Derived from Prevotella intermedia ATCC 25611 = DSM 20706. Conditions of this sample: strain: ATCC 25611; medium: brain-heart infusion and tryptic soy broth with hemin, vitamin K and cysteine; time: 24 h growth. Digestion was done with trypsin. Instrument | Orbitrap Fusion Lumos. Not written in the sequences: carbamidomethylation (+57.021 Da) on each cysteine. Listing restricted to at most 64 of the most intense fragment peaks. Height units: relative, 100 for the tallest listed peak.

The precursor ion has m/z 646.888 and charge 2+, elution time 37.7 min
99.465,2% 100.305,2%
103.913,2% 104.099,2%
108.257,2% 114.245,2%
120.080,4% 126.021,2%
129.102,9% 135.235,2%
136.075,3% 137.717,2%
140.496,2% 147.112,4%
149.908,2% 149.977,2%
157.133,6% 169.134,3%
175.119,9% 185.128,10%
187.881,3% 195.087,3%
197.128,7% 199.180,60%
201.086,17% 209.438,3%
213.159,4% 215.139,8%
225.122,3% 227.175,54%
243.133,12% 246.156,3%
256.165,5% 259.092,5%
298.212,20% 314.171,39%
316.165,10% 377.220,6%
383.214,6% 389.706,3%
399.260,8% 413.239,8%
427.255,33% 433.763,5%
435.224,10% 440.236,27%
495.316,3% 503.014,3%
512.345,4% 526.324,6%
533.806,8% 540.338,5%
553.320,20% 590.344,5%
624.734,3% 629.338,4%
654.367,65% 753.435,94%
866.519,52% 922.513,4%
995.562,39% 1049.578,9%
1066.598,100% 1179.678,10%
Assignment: ILAEIVTIGHAR 50% / ILAEIVTLGHAR 50%
Peak annotations for the first candidate: internal LA-CO at 157.13 | y1 at 175.12 | internal LA at 185.13 | internal GH at 195.09 | internal TI-H2O at 197.13 | a2 at 199.18 | internal AE at 201.09 | internal IV at 213.16 | internal TI at 215.14 | internal EI-H2O at 225.12 | b2 at 227.18 | internal EI at 243.13 | y2 at 246.16 | b3 at 298.21 | internal LAE at 314.17 | y7++ at 377.22 | y3 at 383.21 | a4 at 399.26 | internal AEIV at 413.24 | b4 at 427.26 | y8++ at 433.76 | y4 at 440.24 | a5 at 512.35 | y10++ at 533.81 | b5 at 540.34 | y5 at 553.32 | y11++ at 590.34 | y6 at 654.37 | y7 at 753.44 | y8 at 866.52 | y9 at 995.56 | y10-NH3 at 1049.58 | y10 at 1066.60 | y11 at 1179.68